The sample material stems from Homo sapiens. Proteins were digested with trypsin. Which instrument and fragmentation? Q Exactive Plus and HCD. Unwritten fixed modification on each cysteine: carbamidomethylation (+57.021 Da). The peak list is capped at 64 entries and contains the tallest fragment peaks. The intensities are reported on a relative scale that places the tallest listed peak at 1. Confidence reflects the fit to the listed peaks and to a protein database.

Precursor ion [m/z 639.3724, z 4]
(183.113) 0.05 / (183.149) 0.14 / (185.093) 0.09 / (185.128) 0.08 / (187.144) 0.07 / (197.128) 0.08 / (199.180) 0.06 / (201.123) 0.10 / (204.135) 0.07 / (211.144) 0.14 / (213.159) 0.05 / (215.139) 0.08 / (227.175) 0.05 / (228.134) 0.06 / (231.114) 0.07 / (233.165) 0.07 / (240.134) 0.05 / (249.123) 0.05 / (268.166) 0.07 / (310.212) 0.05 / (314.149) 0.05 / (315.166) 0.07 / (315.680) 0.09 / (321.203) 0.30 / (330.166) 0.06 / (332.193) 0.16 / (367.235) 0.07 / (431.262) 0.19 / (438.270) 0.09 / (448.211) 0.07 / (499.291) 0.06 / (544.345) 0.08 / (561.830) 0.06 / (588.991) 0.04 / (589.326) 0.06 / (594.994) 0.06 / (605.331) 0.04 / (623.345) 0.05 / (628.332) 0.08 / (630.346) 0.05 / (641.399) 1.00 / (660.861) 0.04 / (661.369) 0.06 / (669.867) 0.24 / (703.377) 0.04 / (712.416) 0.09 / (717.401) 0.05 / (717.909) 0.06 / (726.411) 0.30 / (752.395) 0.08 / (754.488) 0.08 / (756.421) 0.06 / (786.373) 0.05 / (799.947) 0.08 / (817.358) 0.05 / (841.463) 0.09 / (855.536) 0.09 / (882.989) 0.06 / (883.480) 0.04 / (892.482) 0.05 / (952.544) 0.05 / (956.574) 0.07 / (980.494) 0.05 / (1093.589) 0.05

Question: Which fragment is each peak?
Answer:
int(LP-CO)	183.15
b3-NH3 2+	185.09
int(TL-CO)	187.14
int(PV)	197.13
y2	204.14
int(LP)	211.14
int(IV)	213.16
int(TL)	215.14
int(VQ)	228.13
int(FT-H2O)	231.11
b2-NH3	240.13
int(FT)	249.12
int(PVA)	268.17
int(PIV)	310.21
y3-NH3	315.17
y6 2+	321.20
int(SEL)	330.17
y3	332.19
int(PVAV)	367.24
y4	431.26
int(PIVQ)	438.27
b4	499.29
y5	544.35
b10 2+	561.83
b5	628.33
y6	641.40
b12-H2O 2+	660.86
b12-H2O 2+ isotope	661.37
b12 2+	669.87
b13-H2O 2+	717.40
b13-H2O 2+ isotope	717.91
b13 2+	726.41
y7	754.49
b6	756.42
b14 2+	799.95
b15-H2O 2+	841.46
y8	855.54
b16-NH3 2+	892.48
b8	952.54
y9	956.57

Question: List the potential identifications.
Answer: KQEIEKPVAVSELFTTLPIVQGK
Reliability: confident

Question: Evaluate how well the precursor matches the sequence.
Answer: The mass error is +7.3 ppm, as the calculated m/z is 639.3677.

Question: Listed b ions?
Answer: b4, b5, b6, b8, b10, b12, b13 and b14.

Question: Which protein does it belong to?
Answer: Ribonuclease P protein subunit p30 (RPP30, P78346), residues 45 to 67.

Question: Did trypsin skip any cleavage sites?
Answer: 1: after K1.